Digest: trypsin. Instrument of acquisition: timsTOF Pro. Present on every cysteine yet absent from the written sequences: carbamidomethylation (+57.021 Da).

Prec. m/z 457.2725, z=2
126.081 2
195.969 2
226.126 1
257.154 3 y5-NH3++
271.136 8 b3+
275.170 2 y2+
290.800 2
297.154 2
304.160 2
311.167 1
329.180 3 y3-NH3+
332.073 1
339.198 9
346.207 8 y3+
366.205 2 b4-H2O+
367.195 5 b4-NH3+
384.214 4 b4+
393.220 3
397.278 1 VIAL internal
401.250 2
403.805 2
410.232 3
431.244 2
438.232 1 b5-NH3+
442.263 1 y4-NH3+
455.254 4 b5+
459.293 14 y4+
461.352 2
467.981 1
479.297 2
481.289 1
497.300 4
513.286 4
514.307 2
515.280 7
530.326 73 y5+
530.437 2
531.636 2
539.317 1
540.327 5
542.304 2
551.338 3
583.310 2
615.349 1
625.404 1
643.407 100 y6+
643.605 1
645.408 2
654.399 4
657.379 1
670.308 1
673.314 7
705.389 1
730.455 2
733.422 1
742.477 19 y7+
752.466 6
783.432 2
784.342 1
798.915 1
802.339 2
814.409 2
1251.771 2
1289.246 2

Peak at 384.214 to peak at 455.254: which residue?
The gap is 71.040, which matches alanine (A), residue mass 71.037.

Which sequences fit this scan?
#1 GNVIALAQK (prob. 99%)